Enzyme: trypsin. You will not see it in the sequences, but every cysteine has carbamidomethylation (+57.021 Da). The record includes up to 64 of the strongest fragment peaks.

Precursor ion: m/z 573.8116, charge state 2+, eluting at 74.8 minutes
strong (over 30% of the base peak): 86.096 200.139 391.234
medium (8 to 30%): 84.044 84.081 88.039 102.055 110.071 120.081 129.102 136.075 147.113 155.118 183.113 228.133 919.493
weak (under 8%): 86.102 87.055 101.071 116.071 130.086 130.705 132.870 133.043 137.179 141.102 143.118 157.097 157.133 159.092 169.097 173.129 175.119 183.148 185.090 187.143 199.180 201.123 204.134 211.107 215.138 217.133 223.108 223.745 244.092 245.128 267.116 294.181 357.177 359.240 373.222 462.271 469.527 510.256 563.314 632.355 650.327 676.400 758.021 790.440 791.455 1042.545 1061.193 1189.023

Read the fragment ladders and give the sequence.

Charge 2+ and m/z 573.8116 put the neutral mass of the precursor at 1145.609 Da.

y-ion ladder, read starting at the C-terminus, from H2O plus a proton (19.018):
y1 147.113: +128.095 = K
y2 294.181: +147.068 = F
y3 391.234: +97.053 = P
y4 462.271: +71.037 = A
y5 563.314: +101.043 = T
y6 676.400: +113.086 = L/I
y7 790.440: +114.040 = N
y8 919.493: +129.053 = E
From the last y ion to the whole peptide (MH+): 227.12 = possibly A + R, or L/I + N, or Q + V

We read the b series from the N-terminus, starting from a proton (1.007):
b2 228.133: +227.126 = possibly A + R, or L/I + N, or Q + V
b3 357.177: +129.044 = E

These steps get as far as <gap 227.126>ENLTAPFK, leaving the gaps open. Any L could be I.

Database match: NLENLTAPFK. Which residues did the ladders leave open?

227.126: NL, 227.127 by calculation
The peptide's calculated mass is 1145.608 Da.

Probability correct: 99%
Peak assignments: 84.044 (E-H2O immonium), 84.081 (K-NH3 immonium), 86.096 (L/I immonium), 87.055 (a1), 102.055 (E immonium), 120.081 (F immonium), 129.102 (y1-H2O), 130.086 (y1-NH3), 141.102 (internal-AP-CO), 147.113 (y1), 169.097 (internal-AP), 187.143 (internal-LT-CO), 200.139 (a2), 211.107 (b2-NH3), 215.138 (internal-LT), 217.133 (internal-PF-CO), 228.133 (b2), 244.092 (internal-EN), 245.128 (internal-PF), 294.181 (y2), 357.177 (b3), 373.222 (y3-H2O), 391.234 (y3), 462.271 (y4), 563.314 (y5), 676.400 (y6), 790.440 (y7), 919.493 (y8)